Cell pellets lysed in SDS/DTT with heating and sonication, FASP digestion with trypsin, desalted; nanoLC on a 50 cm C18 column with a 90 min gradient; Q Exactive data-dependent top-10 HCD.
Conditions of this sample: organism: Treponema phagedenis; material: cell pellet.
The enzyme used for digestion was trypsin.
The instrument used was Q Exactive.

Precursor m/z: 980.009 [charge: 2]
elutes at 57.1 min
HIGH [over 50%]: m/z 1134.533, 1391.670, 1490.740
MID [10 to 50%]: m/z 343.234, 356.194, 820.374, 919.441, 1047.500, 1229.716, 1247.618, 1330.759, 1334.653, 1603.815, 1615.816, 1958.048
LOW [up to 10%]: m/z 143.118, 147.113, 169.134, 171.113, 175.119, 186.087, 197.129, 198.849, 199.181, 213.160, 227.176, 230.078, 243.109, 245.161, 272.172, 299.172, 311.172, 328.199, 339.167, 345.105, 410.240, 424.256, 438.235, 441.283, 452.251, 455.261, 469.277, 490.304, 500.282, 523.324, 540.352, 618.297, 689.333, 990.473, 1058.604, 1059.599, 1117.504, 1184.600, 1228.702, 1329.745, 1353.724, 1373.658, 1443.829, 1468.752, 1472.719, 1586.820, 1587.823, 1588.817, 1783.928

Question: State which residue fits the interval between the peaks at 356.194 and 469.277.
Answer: The peaks are 113.083 apart, matching leucine or isoleucine (L/I) with residue mass 113.084.

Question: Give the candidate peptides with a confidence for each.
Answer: LGGQIVGSISGAVMAGGSQNR 0.99

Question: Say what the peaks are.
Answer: 143.118: a2 | 171.113: b2 | 175.119: y1 | 186.087: internal-GQ | 213.160: internal-IV | 243.109: internal-QN | 299.172: internal-GQI | 328.199: a4 | 339.167: b4-NH3 | 356.194: b4 | 441.283: a5 | 452.251: b5-NH3 | 469.277: b5 | 618.297: y6 | 689.333: y7 | 820.374: y8 | 919.441: y9 | 990.473: y10 | 1047.500: y11 | 1117.504: y12-NH3 | 1134.533: y12 | 1247.618: y13 | 1334.653: y14 | 1373.658: y15-H2O | 1391.670: y15 | 1472.719: y16-H2O | 1490.740: y16 | 1603.815: y17

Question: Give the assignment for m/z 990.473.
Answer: What appears at m/z 990.473 is y10, namely the last 10 residues (AVMAGGSQNR), charge 1+.

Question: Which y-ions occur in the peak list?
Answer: y1, y6, y7, y8, y9, y10, y11, y12, y13, y14, y15, y16 and y17.